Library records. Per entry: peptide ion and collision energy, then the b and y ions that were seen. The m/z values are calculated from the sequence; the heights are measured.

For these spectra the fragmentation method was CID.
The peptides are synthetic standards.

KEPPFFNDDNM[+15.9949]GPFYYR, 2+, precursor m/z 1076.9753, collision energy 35
338.182 ... 1 = y(2)
355.198 ... 1 = b(3)
488.232 ... 1 = b(8)++
501.246 ... 1 = y(3)
532.237 ... 1 = y(8)++
599.319 ... 1 = b(5)
647.264 ... 1 = y(10)++
648.314 ... 1 = y(4)
704.285 ... 1 = y(11)++
745.367 ... 1 = y(5)
746.387 ... 1 = b(6)
753.322 ... 1 = b(13)++
777.820 ... 1 = y(12)++
802.388 ... 2 = y(6)
826.856 ... 1 = b(14)++
860.430 ... 1 = b(7)
899.880 ... 2 = y(14)++
908.388 ... 1 = b(15)++
948.406 ... 100 = y(15)++
949.424 ... 7 = y(7)
975.457 ... 3 = b(8)
989.919 ... 1 = b(16)++
1012.928 ... 2 = y(16)++
1063.467 ... 5 = y(8)
1090.484 ... 4 = b(9)
1178.494 ... 4 = y(9)
1204.527 ... 1 = b(10)
1293.521 ... 1 = y(10)
1351.562 ... 1 = b(11)
1407.563 ... 2 = y(11)
1408.584 ... 1 = b(12)
1505.637 ... 1 = b(13)
1554.632 ... 1 = y(12)
1652.705 ... 1 = b(14)
1701.700 ... 1 = y(13)
1798.753 ... 1 = y(14)
1815.768 ... 1 = b(15)
1895.806 ... 1 = y(15)
1978.832 ... 1 = b(16)

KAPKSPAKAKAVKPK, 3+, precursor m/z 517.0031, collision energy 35
147.113 ... 1 = y(1)
200.139 ... 7 = b(2)
213.147 ... 1 = b(4)++
244.166 ... 6 = y(2)
271.687 ... 1 = y(5)++
297.192 ... 2 = b(3)
335.734 ... 1 = y(6)++
340.708 ... 3 = b(7)++
371.253 ... 5 = y(7)++
372.261 ... 5 = y(3)
404.756 ... 8 = b(8)++
425.287 ... 7 = b(4)
435.300 ... 9 = y(8)++
440.274 ... 8 = b(9)++
470.819 ... 6 = y(9)++
471.329 ... 10 = y(4)
504.322 ... 81 = b(10)++
512.319 ... 4 = b(5)
542.366 ... 8 = y(5)
562.861 ... 19 = y(11)++
589.374 ... 24 = b(12)++
626.909 ... 11 = y(12)++
653.422 ... 11 = b(13)++
670.461 ... 7 = y(6)
675.435 ... 100 = y(13)++
680.409 ... 11 = b(7)
701.948 ... 40 = b(14)++
710.954 ... 81 = y(14)++
741.498 ... 5 = y(7)
808.504 ... 4 = b(8)
869.593 ... 2 = y(8)
879.541 ... 2 = b(9)
940.630 ... 1 = y(9)
1007.636 ... 1 = b(10)
1037.683 ... 3 = y(10)
1124.715 ... 1 = y(11)
1177.742 ... 1 = b(12)

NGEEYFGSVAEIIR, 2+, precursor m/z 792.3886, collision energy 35
288.203 ... 12 = y(2)
301.114 ... 7 = b(3)
394.237 ... 1 = y(7)++
401.287 ... 20 = y(3)
430.157 ... 8 = b(4)
496.282 ... 2 = y(9)++
530.330 ... 27 = y(4)
593.220 ... 17 = b(5)
601.367 ... 60 = y(5)
642.335 ... 2 = y(11)++
700.435 ... 24 = y(6)
706.856 ... 5 = y(12)++
735.367 ... 6 = y(13)++
740.289 ... 23 = b(6)
787.467 ... 7 = y(7)
797.310 ... 1 = b(7)
844.489 ... 100 = y(8)
884.342 ... 6 = b(8)
983.411 ... 16 = b(9)
991.557 ... 83 = y(9)
1054.448 ... 11 = b(10)
1154.620 ... 42 = y(10)
1183.490 ... 12 = b(11)
1283.663 ... 25 = y(11)
1296.574 ... 14 = b(12)
1409.658 ... 10 = b(13)
1412.706 ... 1 = y(12)
1469.727 ... 1 = y(13)

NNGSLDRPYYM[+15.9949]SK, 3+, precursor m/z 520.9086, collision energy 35
191.094 ... 1 = y(3)++
229.093 ... 11 = b(2)
234.145 ... 1 = y(2)
272.625 ... 1 = y(4)++
286.115 ... 2 = b(3)
354.157 ... 1 = y(5)++
373.147 ... 2 = b(4)
379.183 ... 5 = b(7)++
381.180 ... 1 = y(3)
402.683 ... 8 = y(6)++
427.709 ... 2 = b(8)++
480.734 ... 5 = y(7)++
486.231 ... 2 = b(5)
509.241 ... 69 = b(9)++
538.247 ... 31 = y(8)++
544.244 ... 3 = y(4)
594.790 ... 40 = y(9)++
601.258 ... 1 = b(6)
638.306 ... 21 = y(10)++
664.290 ... 1 = b(11)++
666.816 ... 100 = y(11)++
707.307 ... 3 = y(5)
723.838 ... 14 = y(12)++
757.359 ... 1 = b(7)
804.360 ... 5 = y(6)
854.411 ... 1 = b(8)
960.461 ... 1 = y(7)

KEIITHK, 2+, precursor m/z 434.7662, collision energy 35
147.113 ... 38 = y(1)
258.145 ... 8 = b(2)
284.172 ... 2 = y(2)
293.184 ... 1 = b(5)++
306.197 ... 5 = y(5)++
361.713 ... 10 = b(6)++
370.719 ... 48 = y(6)++
371.229 ... 18 = b(3)
385.219 ... 13 = y(3)
484.313 ... 1 = b(4)
498.303 ... 29 = y(4)
585.361 ... 9 = b(5)
611.388 ... 4 = y(5)
722.420 ... 100 = b(6)
740.430 ... 23 = y(6)

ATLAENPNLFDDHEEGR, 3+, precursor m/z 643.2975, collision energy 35
181.095 ... 1 = y(3)++
232.140 ... 1 = y(2)
286.176 ... 3 = b(3)
314.146 ... 1 = y(5)++
357.213 ... 5 = b(4)
361.183 ... 1 = y(3)
371.659 ... 1 = y(6)++
429.173 ... 1 = y(7)++
486.256 ... 4 = b(5)
490.226 ... 1 = y(4)
502.707 ... 2 = y(8)++
559.249 ... 1 = y(9)++
600.299 ... 5 = b(6)
616.271 ... 1 = y(10)++
627.284 ... 1 = y(5)
664.797 ... 54 = y(11)++
697.352 ... 1 = b(7)
721.818 ... 52 = y(12)++
742.311 ... 1 = y(6)
784.355 ... 1 = b(14)++
786.340 ... 76 = y(13)++
811.394 ... 1 = b(8)
821.858 ... 100 = y(14)++
848.876 ... 2 = b(15)++
857.338 ... 1 = y(7)
878.400 ... 71 = y(15)++
924.479 ... 1 = b(9)
1004.407 ... 1 = y(8)
1071.547 ... 1 = b(10)
1117.491 ... 1 = y(9)
1186.574 ... 1 = b(11)
1231.534 ... 1 = y(10)
1301.601 ... 1 = b(12)
1328.587 ... 1 = y(11)

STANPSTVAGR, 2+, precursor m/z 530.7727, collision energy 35
175.119 ... 1 = y(1)
189.087 ... 11 = b(2)
232.140 ... 6 = y(2)
260.124 ... 2 = b(3)
303.178 ... 12 = y(3)
344.193 ... 11 = y(7)++
374.167 ... 29 = b(4)
401.214 ... 6 = y(8)++
402.246 ... 13 = y(4)
436.733 ... 11 = y(9)++
471.220 ... 2 = b(5)
487.257 ... 2 = y(10)++
503.294 ... 7 = y(5)
558.252 ... 1 = b(6)
590.326 ... 6 = y(6)
659.299 ... 2 = b(7)
687.378 ... 100 = y(7)
758.368 ... 2 = b(8)
801.421 ... 16 = y(8)
829.405 ... 1 = b(9)
872.458 ... 19 = y(9)
886.427 ... 1 = b(10)
973.506 ... 1 = y(10)

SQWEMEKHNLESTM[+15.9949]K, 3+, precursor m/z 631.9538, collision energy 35
198.102 ... 1 = y(3)++
216.098 ... 7 = b(2)
294.148 ... 1 = y(2)
306.139 ... 1 = y(5)++
362.681 ... 1 = y(6)++
395.196 ... 1 = y(3)
402.177 ... 5 = b(3)
460.203 ... 4 = b(7)++
482.228 ... 5 = y(4)
488.232 ... 5 = y(8)++
528.732 ... 3 = b(8)++
531.220 ... 6 = b(4)
552.279 ... 9 = y(9)++
585.753 ... 10 = b(9)++
611.271 ... 17 = y(5)
616.801 ... 8 = y(10)++
642.296 ... 4 = b(10)++
662.260 ... 1 = b(5)
682.321 ... 14 = y(11)++
724.355 ... 6 = y(6)
746.842 ... 13 = y(12)++
750.333 ... 1 = b(12)++
791.303 ... 5 = b(6)
838.398 ... 7 = y(7)
839.882 ... 100 = y(13)++
874.374 ... 4 = b(14)++
919.398 ... 1 = b(7)
975.456 ... 5 = y(8)
1103.551 ... 1 = y(9)
1232.594 ... 1 = y(10)
1412.626 ... 1 = b(11)

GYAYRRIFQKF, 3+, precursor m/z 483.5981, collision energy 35
166.086 ... 10 = y(1)
221.092 ... 3 = b(2)
292.129 ... 1 = b(3)
294.181 ... 1 = y(2)
341.700 ... 1 = y(5)++
384.201 ... 4 = b(6)++
419.750 ... 1 = y(6)++
440.743 ... 1 = b(7)++
455.193 ... 1 = b(4)
497.801 ... 1 = y(7)++
514.277 ... 3 = b(8)++
569.308 ... 1 = y(4)
578.307 ... 21 = b(9)++
579.333 ... 11 = y(8)++
611.294 ... 1 = b(5)
614.851 ... 6 = y(9)++
642.354 ... 100 = b(10)++
682.392 ... 1 = y(5)
767.395 ... 1 = b(6)
838.493 ... 1 = y(6)
1027.547 ... 1 = b(8)
1157.658 ... 1 = y(8)

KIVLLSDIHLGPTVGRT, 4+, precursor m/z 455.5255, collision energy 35
138.587 ... 1 = y(2)++
167.098 ... 1 = y(3)++
171.131 ... 1 = b(3)++
216.632 ... 12 = y(4)++
242.186 ... 7 = b(2)
267.156 ... 1 = y(5)++
276.167 ... 1 = y(2)
284.215 ... 13 = b(5)++
313.179 ... 3 = y(9)+++
315.682 ... 4 = y(6)++
327.731 ... 12 = b(6)++
333.188 ... 100 = y(3)
340.546 ... 2 = b(9)+++
341.255 ... 10 = b(3)
344.193 ... 3 = y(7)++
350.873 ... 4 = y(10)+++
378.241 ... 3 = b(10)+++
385.245 ... 4 = b(7)++
389.216 ... 3 = y(11)+++
397.248 ... 5 = b(11)+++
400.735 ... 4 = y(8)++
418.226 ... 26 = y(12)+++
429.599 ... 7 = b(12)+++
432.257 ... 29 = y(4)
454.339 ... 2 = b(4)
463.282 ... 15 = b(13)+++
469.264 ... 2 = y(9)++
493.616 ... 1 = y(14)+++
496.305 ... 11 = b(14)+++
510.316 ... 8 = b(9)++
515.312 ... 7 = b(15)+++
525.806 ... 7 = y(10)++
526.638 ... 5 = y(15)+++
533.304 ... 6 = y(5)
564.333 ... 2 = y(16)+++
567.345 ... 43 = b(16)+++
567.423 ... 43 = b(5)
583.320 ... 25 = y(11)++
595.369 ... 31 = b(11)++
626.836 ... 64 = y(12)++
630.357 ... 1 = y(6)
643.895 ... 3 = b(12)++
654.455 ... 7 = b(6)
683.378 ... 3 = y(13)++
687.378 ... 2 = y(7)
694.419 ... 62 = b(13)++
743.953 ... 1 = b(14)++
769.482 ... 33 = b(7)
772.464 ... 1 = b(15)++
789.454 ... 1 = y(15)++
800.462 ... 1 = y(8)
850.515 ... 1 = b(16)++
882.566 ... 2 = b(8)
937.521 ... 1 = y(9)
1019.625 ... 1 = b(9)
1132.709 ... 1 = b(10)

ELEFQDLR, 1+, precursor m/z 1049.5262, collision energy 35
372.177 ... 2 = b(3)
403.230 ... 4 = y(3)
519.245 ... 1 = b(4)
531.289 ... 7 = y(4)
647.304 ... 3 = b(5)
678.357 ... 98 = y(5)
762.330 ... 13 = b(6)
807.400 ... 18 = y(6)
875.415 ... 6 = b(7)
920.484 ... 100 = y(7)

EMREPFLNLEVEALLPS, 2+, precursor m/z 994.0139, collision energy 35
316.187 ... 1 = y(3)
417.191 ... 2 = b(3)
429.271 ... 1 = y(4)
500.308 ... 1 = y(5)
509.245 ... 1 = b(8)++
546.234 ... 1 = b(4)
565.787 ... 1 = b(9)++
629.350 ... 1 = y(6)
630.308 ... 1 = b(10)++
643.287 ... 1 = b(5)
679.842 ... 1 = b(11)++
728.419 ... 1 = y(7)
744.364 ... 1 = b(12)++
779.882 ... 16 = b(13)++
790.355 ... 2 = b(6)
836.424 ... 54 = b(14)++
857.461 ... 2 = y(8)
863.972 ... 1 = y(15)++
892.966 ... 100 = b(15)++
903.439 ... 2 = b(7)
929.493 ... 1 = y(16)++
941.493 ... 4 = b(16)++
970.546 ... 1 = y(9)
1017.482 ... 1 = b(8)
1084.589 ... 1 = y(10)
1130.566 ... 2 = b(9)
1197.672 ... 1 = y(11)
1259.609 ... 1 = b(10)
1344.741 ... 1 = y(12)
1358.677 ... 3 = b(11)
1441.794 ... 1 = y(13)
1487.720 ... 1 = b(12)
1558.757 ... 1 = b(13)
1570.836 ... 1 = y(14)
1671.841 ... 5 = b(14)
1726.937 ... 1 = y(15)
1784.925 ... 17 = b(15)

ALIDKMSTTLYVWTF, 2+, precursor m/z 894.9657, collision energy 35
267.134 ... 6 = y(2)
298.213 ... 1 = b(3)
380.207 ... 1 = b(7)++
413.239 ... 2 = b(4)
430.731 ... 1 = b(8)++
453.213 ... 38 = y(3)
481.255 ... 1 = b(9)++
537.797 ... 1 = b(10)++
541.334 ... 3 = b(5)
552.282 ... 10 = y(4)
619.328 ... 6 = b(11)++
668.863 ... 8 = b(12)++
672.375 ... 8 = b(6)
715.345 ... 30 = y(5)
759.407 ... 12 = b(7)
761.902 ... 15 = b(13)++
828.429 ... 15 = y(6)
859.447 ... 1 = y(14)++
860.455 ... 14 = b(8)
929.477 ... 7 = y(7)
961.502 ... 19 = b(9)
1030.524 ... 6 = y(8)
1074.586 ... 60 = b(10)
1117.556 ... 4 = y(9)
1237.650 ... 47 = b(11)
1248.597 ... 3 = y(10)
1336.718 ... 100 = b(12)
1376.692 ... 1 = y(11)
1491.719 ... 2 = y(12)
1522.797 ... 19 = b(13)
1604.803 ... 1 = y(13)
1623.845 ... 1 = b(14)